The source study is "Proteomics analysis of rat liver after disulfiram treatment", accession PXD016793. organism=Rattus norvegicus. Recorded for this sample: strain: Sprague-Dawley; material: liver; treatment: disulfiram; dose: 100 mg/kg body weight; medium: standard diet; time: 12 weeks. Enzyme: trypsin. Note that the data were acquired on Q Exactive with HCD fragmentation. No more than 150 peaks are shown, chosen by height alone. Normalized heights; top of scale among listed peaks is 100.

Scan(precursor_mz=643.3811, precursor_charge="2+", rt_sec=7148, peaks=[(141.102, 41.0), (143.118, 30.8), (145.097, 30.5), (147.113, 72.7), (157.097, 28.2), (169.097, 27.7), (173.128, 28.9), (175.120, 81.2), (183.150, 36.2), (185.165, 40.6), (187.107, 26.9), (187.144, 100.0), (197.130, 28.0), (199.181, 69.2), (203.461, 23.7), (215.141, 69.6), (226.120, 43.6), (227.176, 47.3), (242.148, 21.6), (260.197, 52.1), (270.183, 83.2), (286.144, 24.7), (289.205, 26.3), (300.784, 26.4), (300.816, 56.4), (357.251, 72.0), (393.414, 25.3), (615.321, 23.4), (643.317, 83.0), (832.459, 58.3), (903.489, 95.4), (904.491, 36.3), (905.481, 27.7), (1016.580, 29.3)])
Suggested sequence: GVLLAFAEQPIK (99%)
Modified residues: none
Monoisotopic mass: 1284.7442 Da
Error: +2.7 ppm
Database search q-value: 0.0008
Residues whose order the peaks leave open: G1-V2, F6-Q9
Assignments:
mz,ion
903.489,y8
270.183,b3
147.113,y1
357.251,y3
832.459,y7
260.197,y2
904.491,y8 M+1
1016.580,y9
157.097,b2